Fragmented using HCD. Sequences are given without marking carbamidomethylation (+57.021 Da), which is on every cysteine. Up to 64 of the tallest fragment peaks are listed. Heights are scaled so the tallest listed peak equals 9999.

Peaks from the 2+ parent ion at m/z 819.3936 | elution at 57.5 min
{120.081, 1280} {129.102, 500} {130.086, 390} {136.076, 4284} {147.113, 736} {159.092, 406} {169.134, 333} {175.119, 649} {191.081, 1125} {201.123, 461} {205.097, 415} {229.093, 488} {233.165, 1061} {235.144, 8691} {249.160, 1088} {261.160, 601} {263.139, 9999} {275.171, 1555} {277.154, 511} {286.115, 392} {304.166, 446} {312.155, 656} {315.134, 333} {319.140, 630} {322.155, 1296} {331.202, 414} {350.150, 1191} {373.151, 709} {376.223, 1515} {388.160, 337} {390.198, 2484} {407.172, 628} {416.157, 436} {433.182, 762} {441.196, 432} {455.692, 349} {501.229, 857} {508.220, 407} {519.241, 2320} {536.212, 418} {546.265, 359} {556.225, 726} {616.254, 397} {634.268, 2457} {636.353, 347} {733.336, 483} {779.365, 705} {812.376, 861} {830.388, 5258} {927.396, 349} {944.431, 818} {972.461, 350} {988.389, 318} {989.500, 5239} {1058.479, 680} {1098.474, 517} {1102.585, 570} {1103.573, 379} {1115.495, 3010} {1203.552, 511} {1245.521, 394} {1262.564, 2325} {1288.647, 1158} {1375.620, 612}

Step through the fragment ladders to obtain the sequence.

The precursor sits at m/z 819.3936 with charge 2+, so the neutral mass is 1636.773 Da.

y ladder as read from the C-terminus, with water plus a proton (19.018) as the base:
y1 147.113: +128.095 = K
y? 275.171: +128.058 = perhaps Q, or A + G (order unknown)
y? 390.198: +115.027 = possibly D
y? 519.241: +129.043 = E
y? 634.268: +115.027 = D
y? 733.336: +99.068 = V
y? 830.388: +97.052 = P
y? 944.431: +114.043 = N
y? 1058.479: +114.048 = N
y? 1115.495: +57.016 = G
y? 1262.564: +147.069 = F
Interval from the last y ion to the full peptide (MH+): 375.22 = a gap, left open

b ions in order from the N-terminus, measured from a proton (1.007):
b2 263.139: +262.132 = perhaps V + Y (order unknown)
b3 376.223: +113.084 = L/I

That gives [262.132]LFGNNPVDE[115.027][128.058]K; these steps do not settle the rest. Each L may be isoleucine.

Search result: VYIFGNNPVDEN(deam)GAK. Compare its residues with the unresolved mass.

262.132: VY, 262.132 by calculation
115.027: N(deam), 115.027 by calculation
128.058: GA, 128.059 by calculation
The peptide's calculated mass is 1636.773 Da.

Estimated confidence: confident, 99%
What each peak is: 147.113 -> y1 +K; 275.171 -> y3 +GA; 390.198 -> y4 +N(deam); 519.241 -> y5 +E; 634.268 -> y6 +D; 733.336 -> y7 +V; 830.388 -> y8 +P; 944.431 -> y9 +N; 1058.479 -> y10 +N; 1115.495 -> y11 +G; 1262.564 -> y12 +F; 263.139 -> b2 +VY; 376.223 -> b3 +I; 129.102 -> y1-H2O; 130.086 -> y1-NH3; 201.123 -> y2-NH3; 501.229 -> y5-H2O; 616.254 -> y6-H2O; 812.376 -> y8-H2O; 927.396 -> y9-NH3; 1098.474 -> y11-NH3; 235.144 -> a2; 205.097 -> internal FG; 229.093 -> internal NN; 233.165 -> internal IF-CO; 249.160 -> internal YI-CO; 261.160 -> internal IF; 277.154 -> internal YI; 286.115 -> internal GNN; 312.155 -> internal PVD; 319.140 -> internal FGN; 433.182 -> internal FGNN; 441.196 -> internal PVDE; 556.225 -> internal PVDEN(deam); 120.081 -> imm F; 136.076 -> imm Y